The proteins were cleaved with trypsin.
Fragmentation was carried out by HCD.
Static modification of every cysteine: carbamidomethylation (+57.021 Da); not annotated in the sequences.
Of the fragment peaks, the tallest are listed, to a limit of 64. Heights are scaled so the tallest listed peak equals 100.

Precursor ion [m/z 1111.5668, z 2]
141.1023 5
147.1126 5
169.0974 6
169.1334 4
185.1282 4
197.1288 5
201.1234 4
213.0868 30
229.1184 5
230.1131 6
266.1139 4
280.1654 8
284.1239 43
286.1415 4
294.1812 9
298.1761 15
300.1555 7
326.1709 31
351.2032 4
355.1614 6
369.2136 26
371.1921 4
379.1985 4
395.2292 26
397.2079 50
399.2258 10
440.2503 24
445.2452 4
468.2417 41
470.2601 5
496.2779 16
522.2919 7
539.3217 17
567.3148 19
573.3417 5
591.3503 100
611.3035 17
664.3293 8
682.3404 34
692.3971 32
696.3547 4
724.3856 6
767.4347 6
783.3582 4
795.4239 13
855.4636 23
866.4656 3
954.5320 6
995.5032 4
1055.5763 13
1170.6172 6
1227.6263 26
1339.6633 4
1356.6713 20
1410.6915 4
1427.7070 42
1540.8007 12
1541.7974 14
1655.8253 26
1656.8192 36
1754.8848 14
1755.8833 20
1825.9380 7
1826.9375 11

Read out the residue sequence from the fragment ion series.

For the precursor at m/z 1111.5668 in charge state 2+, the neutral mass is 2221.119 Da.

Reading the y ions from the C-terminus, with water plus a proton (19.018) as the start:
y1 147.1126: +128.0948 = K
y2 294.1812: +147.0686 = F
y3 395.2292: +101.0480 = T
y5 591.3503: +196.1211 = a gap that could be P + V
y6 692.3971: +101.0468 = T
y7 855.4636: +163.0665 = Y
y8 954.5320: +99.0684 = V
y9 1055.5763: +101.0443 = T
y10 1170.6172: +115.0409 = D
y11 1227.6263: +57.0091 = G
y12 1356.6713: +129.0450 = E
y13 1427.7070: +71.0357 = A
y14 1540.8007: +113.0937 = L/I
y15 1655.8253: +115.0246 = D
y16 1754.8848: +99.0595 = V
y17 1825.9380: +71.0532 = A
The gap from the last y ion to the whole peptide (MH+) is 396.19, which corresponds to a gap, not read here

b ladder (N-terminus first), start = proton (1.007):
b2 169.0974: +168.0901 = a gap that could be A + P
b3 284.1239: +115.0265 = D
b4 397.2079: +113.0840 = L/I
b5 468.2417: +71.0338 = A
b6 567.3148: +99.0731 = V
b7 682.3404: +115.0256 = D
b8 795.4239: +113.0835 = L/I
b9 866.4656: +71.0417 = A
b10 995.5032: +129.0376 = E

These singly charged ions give only part of the sequence: [168.0901]DLAVDLAEGDTVYT[196.1211]TFK. Any L could be I.

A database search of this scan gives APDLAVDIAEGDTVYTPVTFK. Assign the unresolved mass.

168.0901 = AP (calculated 168.090)
196.1211 = PV (calculated 196.121)
The whole peptide comes to 2221.115 Da, against 2221.119 measured.

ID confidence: confident, 99%
Annotation: [(141.1023, "a2"), (147.1126, "y1"), (169.0974, "b2"), (169.1334, "internal PV-CO"), (185.1282, "internal LA"), (197.1288, "internal PV"), (201.1234, "internal TV"), (213.0868, "internal PD"), (229.1184, "internal DL"), (266.1139, "b3-H2O"), (280.1654, "internal TPV-H2O"), (284.1239, "b3"), (286.1415, "internal AVD"), (294.1812, "y2"), (298.1761, "internal TPV"), (300.1555, "internal DLA"), (326.1709, "internal PDL"), (369.2136, "a4"), (371.1921, "internal IAEG"), (379.1985, "b4-H2O"), (395.2292, "y3"), (397.2079, "b4"), (399.2258, "internal DLAV"), (440.2503, "a5"), (445.2452, "internal PVTF"), (468.2417, "b5"), (496.2779, "internal PDLAV"), (539.3217, "a6"), (567.3148, "b6"), (573.3417, "y5-H2O"), (591.3503, "y5"), (611.3035, "internal PDLAVD"), (664.3293, "b7-H2O"), (682.3404, "b7"), (692.3971, "y6"), (767.4347, "a8"), (795.4239, "b8"), (855.4636, "y7"), (866.4656, "b9"), (954.5320, "y8"), (995.5032, "b10"), (1055.5763, "y9"), (1170.6172, "y10"), (1227.6263, "y11"), (1356.6713, "y12"), (1410.6915, "y13-NH3"), (1427.7070, "y13"), (1540.8007, "y14"), (1541.7974, "y14 13C"), (1655.8253, "y15"), (1656.8192, "y15 13C"), (1754.8848, "y16"), (1755.8833, "y16 13C"), (1825.9380, "y17"), (1826.9375, "y17 13C")]